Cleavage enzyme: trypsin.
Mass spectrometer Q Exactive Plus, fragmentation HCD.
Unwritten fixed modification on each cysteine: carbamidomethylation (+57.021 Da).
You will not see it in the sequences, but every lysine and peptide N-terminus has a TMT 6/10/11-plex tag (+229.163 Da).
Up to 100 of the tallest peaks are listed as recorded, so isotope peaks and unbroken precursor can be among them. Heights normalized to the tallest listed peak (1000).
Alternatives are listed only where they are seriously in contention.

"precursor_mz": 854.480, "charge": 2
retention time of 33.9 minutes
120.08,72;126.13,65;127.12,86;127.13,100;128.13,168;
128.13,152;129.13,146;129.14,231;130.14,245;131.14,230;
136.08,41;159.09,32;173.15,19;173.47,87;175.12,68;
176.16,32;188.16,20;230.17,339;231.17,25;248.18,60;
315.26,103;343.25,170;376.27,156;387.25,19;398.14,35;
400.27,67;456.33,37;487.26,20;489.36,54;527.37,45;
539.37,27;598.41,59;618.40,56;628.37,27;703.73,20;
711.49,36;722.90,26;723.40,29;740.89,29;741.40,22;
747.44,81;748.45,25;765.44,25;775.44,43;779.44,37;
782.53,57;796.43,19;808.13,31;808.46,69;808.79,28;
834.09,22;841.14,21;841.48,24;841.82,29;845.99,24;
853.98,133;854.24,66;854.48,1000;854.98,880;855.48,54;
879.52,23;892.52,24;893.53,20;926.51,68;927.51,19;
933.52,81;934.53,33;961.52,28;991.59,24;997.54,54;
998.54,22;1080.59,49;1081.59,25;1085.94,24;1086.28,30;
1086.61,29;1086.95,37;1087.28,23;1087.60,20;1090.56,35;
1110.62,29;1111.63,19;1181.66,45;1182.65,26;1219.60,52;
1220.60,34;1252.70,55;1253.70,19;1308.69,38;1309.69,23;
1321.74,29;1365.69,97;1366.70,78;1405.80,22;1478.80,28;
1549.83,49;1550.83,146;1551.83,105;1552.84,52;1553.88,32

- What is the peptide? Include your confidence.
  {"IGPMFWEEIK": "99%"}

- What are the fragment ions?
  854.48 -> precursor++, 854.98 -> precursor++ iso1, 230.17 -> intact tag, 130.14 -> reporter ion, 129.14 -> reporter ion, 131.14 -> reporter ion, 343.25 -> b1, 128.13 -> reporter ion, 376.27 -> y1, 128.13 -> reporter ion, 129.13 -> reporter ion, 315.26 -> a1, 127.13 -> reporter ion, 1365.69 -> y9, 127.12 -> reporter ion, 933.52 -> y5, 747.44 -> y4, 1366.70 -> y9 iso1, 120.08 -> immonium F, 400.27 -> b2, 126.13 -> reporter ion, 618.40 -> y3, 855.48 -> precursor++ iso2, 489.36 -> y2, 1219.60 -> b8, 1080.59 -> y6, 775.44 -> b5, 1308.69 -> y8, 1090.56 -> b7, 1220.60 -> b8 iso1, 934.53 -> y5 iso1, 159.09 -> immonium W, 961.52 -> b6, 628.37 -> b4, 231.17 -> intact tag iso1, 748.45 -> y4 iso1, 1081.59 -> y6 iso1, 1309.69 -> y8 iso1